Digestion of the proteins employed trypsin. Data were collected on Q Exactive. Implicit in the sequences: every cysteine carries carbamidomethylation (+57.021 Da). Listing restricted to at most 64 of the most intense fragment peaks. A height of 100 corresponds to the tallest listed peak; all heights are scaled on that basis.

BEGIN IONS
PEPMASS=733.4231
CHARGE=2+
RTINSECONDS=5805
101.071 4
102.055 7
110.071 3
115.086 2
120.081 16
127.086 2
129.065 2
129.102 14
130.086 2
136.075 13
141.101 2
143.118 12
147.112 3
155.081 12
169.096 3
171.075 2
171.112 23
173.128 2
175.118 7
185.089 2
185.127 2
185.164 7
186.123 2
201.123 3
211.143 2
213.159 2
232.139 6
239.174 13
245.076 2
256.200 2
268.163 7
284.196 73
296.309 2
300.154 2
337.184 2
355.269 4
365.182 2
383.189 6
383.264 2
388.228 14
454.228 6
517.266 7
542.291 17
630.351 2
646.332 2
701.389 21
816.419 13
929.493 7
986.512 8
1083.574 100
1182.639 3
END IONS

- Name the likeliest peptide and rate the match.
  GLIVPGLDAIEGVGR
Chance of being right: 0.99

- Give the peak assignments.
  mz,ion
102.055,immonium E
127.086,int. PG-CO
143.118,a2
155.081,int. PG
171.112,b2
175.118,y1
185.127,int. AI
185.164,int. IV-CO
213.159,int. IV
232.139,y2
256.200,a3
268.163,int. PGL
284.196,b3
300.154,int. LDA
355.269,a4
383.189,int. PGLD
383.264,b4
388.228,y4
454.228,int. PGLDA
517.266,y5
542.291,y11 2+
630.351,y6
701.389,y7
816.419,y8
929.493,y9
986.512,y10
1083.574,y11
1182.639,y12